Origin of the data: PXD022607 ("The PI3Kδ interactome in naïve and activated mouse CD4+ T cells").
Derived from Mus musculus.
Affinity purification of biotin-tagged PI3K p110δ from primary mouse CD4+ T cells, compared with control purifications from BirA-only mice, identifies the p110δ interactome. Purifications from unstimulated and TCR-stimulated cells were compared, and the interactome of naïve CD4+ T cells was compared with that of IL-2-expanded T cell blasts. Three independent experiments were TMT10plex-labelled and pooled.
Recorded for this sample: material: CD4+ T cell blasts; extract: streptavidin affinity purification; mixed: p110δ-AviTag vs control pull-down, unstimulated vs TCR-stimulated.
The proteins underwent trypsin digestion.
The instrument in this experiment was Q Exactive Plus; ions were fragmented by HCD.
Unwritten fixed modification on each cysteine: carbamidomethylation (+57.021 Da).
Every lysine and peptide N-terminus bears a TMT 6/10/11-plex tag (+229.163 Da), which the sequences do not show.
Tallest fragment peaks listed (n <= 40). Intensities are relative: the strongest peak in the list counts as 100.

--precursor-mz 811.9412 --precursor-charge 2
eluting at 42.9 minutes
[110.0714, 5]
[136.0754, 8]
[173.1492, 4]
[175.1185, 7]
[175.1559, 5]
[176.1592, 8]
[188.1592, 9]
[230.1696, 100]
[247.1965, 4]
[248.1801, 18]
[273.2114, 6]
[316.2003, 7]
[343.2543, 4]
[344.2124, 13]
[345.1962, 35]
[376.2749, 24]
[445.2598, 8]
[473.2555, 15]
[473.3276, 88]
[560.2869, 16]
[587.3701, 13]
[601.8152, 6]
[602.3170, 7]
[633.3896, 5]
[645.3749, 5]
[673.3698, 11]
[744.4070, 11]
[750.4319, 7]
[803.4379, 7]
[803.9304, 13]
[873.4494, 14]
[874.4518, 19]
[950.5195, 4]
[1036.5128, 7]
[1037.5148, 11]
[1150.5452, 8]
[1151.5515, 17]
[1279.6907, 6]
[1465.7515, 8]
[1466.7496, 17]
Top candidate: NESLAQ[+0.9840]YNPK
Estimated probability: 99%
Calculated mass: 1621.8717 Da; Cleavages seen: 9 of 9; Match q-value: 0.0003; Protein: Phosphatidylinositol 3-kinase regulatory subunit alpha (Pik3r1, P26450); Position in protein: 410-419; Taxon: Mus musculus; Measured neutral mass: 1621.868 Da
Peak assignments:
- 136.0754: Imm-Y
- 230.1696: tag ion
- 344.2124: b1
- 376.2749: y1
- 445.2598: a2
- 473.2555: b2
- 473.3276: y2
- 560.2869: b3
- 587.3701: y3
- 645.3749: a4
- 673.3698: b4
- 744.4070: b5
- 750.4319: y4
- 873.4494: b6
- 950.5195: y6
- 1036.5128: b7
- 1150.5452: b8